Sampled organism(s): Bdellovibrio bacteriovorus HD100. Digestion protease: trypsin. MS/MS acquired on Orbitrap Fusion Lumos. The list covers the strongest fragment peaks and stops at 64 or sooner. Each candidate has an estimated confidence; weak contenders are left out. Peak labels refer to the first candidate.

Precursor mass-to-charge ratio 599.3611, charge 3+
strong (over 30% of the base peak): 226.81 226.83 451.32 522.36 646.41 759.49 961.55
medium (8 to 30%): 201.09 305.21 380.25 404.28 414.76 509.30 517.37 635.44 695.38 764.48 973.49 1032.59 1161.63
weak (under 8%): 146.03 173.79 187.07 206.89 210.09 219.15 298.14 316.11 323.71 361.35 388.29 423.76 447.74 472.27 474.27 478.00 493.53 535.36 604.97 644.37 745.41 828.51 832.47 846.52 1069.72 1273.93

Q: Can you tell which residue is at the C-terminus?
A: That is lysine (K).

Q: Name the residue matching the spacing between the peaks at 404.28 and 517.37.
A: The spacing comes out at 113.09. That corresponds to leucine or isoleucine (L/I), residue mass 113.08.

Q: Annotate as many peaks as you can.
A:
DA internal 187.07
AE internal 201.09
intact tag 305.21
DAE internal 316.11
b1 404.28
y1 451.32
b2 517.37
y2 522.36
y3 635.44
b3 646.41
b4 759.49
y4 764.48
b5-H2O 828.51
b5 846.52
b6 961.55
b7 1032.59
b8 1161.63

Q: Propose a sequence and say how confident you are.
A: (+304.21)-VLELSDAEIAK(+304.21), probability 99%
Probably mixed in: (+304.21)-FGWQAEEAVDIAR, charge 3, m/z 599.31; its peaks: y4 474.27, b2 509.30, y6 644.37, b3 695.38, y9 973.49